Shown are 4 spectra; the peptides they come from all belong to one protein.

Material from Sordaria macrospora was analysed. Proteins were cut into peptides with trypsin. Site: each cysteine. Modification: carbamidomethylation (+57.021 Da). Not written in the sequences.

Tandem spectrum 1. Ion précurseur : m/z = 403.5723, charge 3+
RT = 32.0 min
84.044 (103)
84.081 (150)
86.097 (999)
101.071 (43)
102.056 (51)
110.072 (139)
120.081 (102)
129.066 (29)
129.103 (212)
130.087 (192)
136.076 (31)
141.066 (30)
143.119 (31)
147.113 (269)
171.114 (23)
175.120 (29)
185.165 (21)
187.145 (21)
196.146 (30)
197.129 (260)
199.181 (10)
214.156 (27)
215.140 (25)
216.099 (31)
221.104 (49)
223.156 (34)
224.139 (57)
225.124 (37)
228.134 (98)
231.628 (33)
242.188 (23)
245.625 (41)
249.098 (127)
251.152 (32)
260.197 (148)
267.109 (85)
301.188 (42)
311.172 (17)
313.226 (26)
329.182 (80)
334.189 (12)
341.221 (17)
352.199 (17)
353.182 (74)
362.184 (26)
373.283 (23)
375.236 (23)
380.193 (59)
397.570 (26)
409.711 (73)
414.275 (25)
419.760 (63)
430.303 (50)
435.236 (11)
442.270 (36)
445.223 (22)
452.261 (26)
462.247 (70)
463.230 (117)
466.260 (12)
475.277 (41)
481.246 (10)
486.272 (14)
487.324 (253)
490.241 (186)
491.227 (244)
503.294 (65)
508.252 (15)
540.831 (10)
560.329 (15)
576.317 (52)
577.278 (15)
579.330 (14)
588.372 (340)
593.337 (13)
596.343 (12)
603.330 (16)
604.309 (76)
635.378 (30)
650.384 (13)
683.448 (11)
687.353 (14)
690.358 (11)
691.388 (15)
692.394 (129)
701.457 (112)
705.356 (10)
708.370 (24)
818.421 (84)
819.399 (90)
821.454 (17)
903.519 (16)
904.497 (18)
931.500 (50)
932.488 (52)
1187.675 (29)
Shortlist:
* QLEHITGGLIK - very strong
Peak labels: 86.097 (L/I immonium), 588.372 (y6), 147.113 (y1), 197.129 (IT-H2O internal), 487.324 (y5), 491.227 (b4-NH3), 129.103 (y1-H2O), 130.087 (y1-NH3), 490.241 (b4-H2O), 84.081 (K-NH3 immonium), 260.197 (y2), 110.072 (H immonium), 249.098 (EH-H2O internal), 701.457 (y7), 84.044 (E-H2O immonium), 228.134 (GGL internal), 819.399 (b8-NH3), 267.109 (EH internal), 818.421 (b8-H2O), 329.182 (ITGG internal), 604.309 (b5-NH3), 353.182 (b3-H2O), 409.711 (b8-H2O++), 419.760 (y8++), 380.193 (LEH internal), 224.139 (b2-H2O), 932.488 (b9-NH3), 102.056 (E immonium), 430.303 (y4), 931.500 (b9-H2O), 101.071 (a1), 245.625 (b4-H2O++), 475.277 (y9-H2O++), 225.124 (b2-NH3), 223.156 (HI-CO internal), 251.152 (HI internal), 216.099 (TGG internal), 143.119 (GL-CO internal), 214.156 (a2), 362.184 (LEH-H2O internal), 397.570 (prec-H2O+++), 215.140 (IT internal), 373.283 (y3), 171.114 (GL internal), 242.188 (y2-H2O), 187.145 (y3++), 311.172 (b5++), 341.221 (GGLI internal), 352.199 (HIT internal), 603.330 (b5-H2O), 508.252 (b4), 334.189 (HIT-H2O internal), 683.448 (y7-H2O), 705.356 (b6-NH3)

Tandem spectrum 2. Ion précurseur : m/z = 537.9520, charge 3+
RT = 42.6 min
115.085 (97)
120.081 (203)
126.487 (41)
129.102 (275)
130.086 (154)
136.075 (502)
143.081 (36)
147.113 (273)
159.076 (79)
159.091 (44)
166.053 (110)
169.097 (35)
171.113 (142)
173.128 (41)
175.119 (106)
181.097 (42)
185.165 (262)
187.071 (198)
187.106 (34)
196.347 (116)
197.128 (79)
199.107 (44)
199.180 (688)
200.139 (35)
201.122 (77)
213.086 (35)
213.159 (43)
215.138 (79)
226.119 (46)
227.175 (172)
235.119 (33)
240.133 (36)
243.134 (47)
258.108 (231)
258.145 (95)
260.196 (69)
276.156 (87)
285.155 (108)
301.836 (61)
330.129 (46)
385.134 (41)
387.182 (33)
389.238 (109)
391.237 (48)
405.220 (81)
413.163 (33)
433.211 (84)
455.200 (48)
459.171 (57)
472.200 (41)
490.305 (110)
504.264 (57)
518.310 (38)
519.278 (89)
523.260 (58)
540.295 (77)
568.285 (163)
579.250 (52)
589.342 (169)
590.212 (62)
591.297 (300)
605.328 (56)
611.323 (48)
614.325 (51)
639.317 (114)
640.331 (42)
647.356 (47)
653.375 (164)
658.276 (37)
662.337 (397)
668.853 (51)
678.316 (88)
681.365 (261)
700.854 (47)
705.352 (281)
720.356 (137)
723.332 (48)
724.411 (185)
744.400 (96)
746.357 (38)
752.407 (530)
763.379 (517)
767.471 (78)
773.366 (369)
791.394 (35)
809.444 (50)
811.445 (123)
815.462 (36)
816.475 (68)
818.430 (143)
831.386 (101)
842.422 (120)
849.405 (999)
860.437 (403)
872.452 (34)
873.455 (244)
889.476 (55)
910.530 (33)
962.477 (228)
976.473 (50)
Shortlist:
* YGPHLLAPTASDLEK - very strong
Peak labels: 752.407 (b7), 763.379 (y7), 136.075 (Y immonium), 860.437 (y8), 662.337 (y6), 591.297 (y5), 129.102 (y1-H2O), 147.113 (y1), 681.365 (b6), 724.411 (a7), 653.375 (a6), 568.285 (b5), 130.086 (y1-NH3), 842.422 (y8-H2O), 389.238 (y3), 258.145 (y2-H2O), 276.156 (y2), 540.295 (a5), 504.264 (y4), 668.853 (b13++), 455.200 (b4), 472.200 (PTASD internal), 746.357 (y7-NH3)
Probable co-eluting peptide: DAAIWAEATK, 2+, precursor 538.27. Ions: 187.071 (b2), 258.108 (b3), 519.278 (y5), 705.352 (y6), 889.476 (y8)

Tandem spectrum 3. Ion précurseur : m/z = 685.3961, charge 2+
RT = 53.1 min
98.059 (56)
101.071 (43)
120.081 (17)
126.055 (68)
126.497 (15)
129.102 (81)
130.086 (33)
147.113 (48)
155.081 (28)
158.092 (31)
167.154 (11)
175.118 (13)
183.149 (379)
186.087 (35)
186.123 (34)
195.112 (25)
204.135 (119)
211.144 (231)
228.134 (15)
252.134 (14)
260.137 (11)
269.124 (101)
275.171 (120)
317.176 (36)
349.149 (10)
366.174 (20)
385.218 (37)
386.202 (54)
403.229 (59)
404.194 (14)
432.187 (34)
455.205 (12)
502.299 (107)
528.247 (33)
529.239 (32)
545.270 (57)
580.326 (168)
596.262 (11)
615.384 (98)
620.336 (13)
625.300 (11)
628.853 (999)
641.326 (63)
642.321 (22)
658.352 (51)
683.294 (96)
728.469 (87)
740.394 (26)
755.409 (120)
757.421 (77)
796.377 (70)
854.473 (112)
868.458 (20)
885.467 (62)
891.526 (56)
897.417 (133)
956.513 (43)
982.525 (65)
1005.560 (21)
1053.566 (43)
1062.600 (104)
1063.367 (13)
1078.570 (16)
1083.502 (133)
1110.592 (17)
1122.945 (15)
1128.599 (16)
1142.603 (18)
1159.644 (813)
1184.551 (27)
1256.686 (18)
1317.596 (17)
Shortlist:
* IPPGNYLLVQAGK - very strong
Peak labels: 628.853 (y12++), 1159.644 (y11), 183.149 (a2), 211.144 (b2), 580.326 (y11++), 275.171 (y3), 755.409 (b7), 204.135 (y2), 502.299 (y5), 1062.600 (y10), 269.124 (PGN internal), 615.384 (y6), 728.469 (y7), 129.102 (y1-H2O), 403.229 (y4), 545.270 (PGNYL internal), 891.526 (y8), 386.202 (y4-NH3), 658.352 (PGNYLL internal), 147.113 (y1), 101.071 (Q immonium), 385.218 (y4-H2O), 432.187 (PGNY internal), 186.123 (y2-H2O), 130.086 (y1-NH3), 529.239 (PPGNY internal), 155.081 (PG internal), 195.112 (PP internal), 642.321 (b6), 1005.560 (y9), 366.174 (PPGN internal), 1142.603 (y11-NH3), 1256.686 (y12), 228.134 (VQ internal), 252.134 (PPG internal), 620.336 (y12-NH3++), 625.300 (b6-NH3)
Probable co-eluting peptide: NATWTLSNFCR, 2+, precursor 685.32. Ions: 175.118 (y1), 186.087 (b2), 596.262 (y4), 683.294 (y5), 796.377 (y6), 1083.502 (y8), 1184.551 (y9)

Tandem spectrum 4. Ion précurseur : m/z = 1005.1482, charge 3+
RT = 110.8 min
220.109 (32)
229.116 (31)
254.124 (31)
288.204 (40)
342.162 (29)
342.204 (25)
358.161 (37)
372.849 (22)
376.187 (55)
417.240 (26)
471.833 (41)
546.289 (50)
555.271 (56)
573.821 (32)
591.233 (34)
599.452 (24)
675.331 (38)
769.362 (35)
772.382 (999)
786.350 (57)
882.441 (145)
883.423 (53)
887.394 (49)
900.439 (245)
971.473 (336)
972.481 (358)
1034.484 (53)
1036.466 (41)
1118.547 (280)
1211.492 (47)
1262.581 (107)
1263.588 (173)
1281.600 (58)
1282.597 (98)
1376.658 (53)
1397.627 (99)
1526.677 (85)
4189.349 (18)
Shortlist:
* VAEKDNETFLDLLEDYFAQPEEELR - very strong
Peak labels: 772.382 (y6), 972.481 (y8 13C), 971.473 (y8), 1118.547 (y9), 900.439 (y7), 1263.588 (y10-H2O), 882.441 (y7-H2O), 1262.581 (b11), 1281.600 (y10), 786.350 (b7), 376.187 (FLD internal), 883.423 (y7-NH3), 1034.484 (b9), 546.289 (y4), 887.394 (b8), 288.204 (y2), 675.331 (y5), 358.161 (LED internal), 229.116 (LD internal), 417.240 (y3)

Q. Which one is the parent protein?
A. Isopenicillin N synthase-like Fe(2+) 2OG dioxygenase domain-containing protein (SMACR_02016, A0A8S9A2S8).

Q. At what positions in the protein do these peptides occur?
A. VAEKDNETFLDLLEDYFAQPEEELR (55-79), YGPHLLAPTASDLEK (207-221), IPPGNYLLVQAGK (265-277), QLEHITGGLIK (278-288).

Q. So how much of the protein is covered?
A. 17% coverage, from 64 of 383 residues.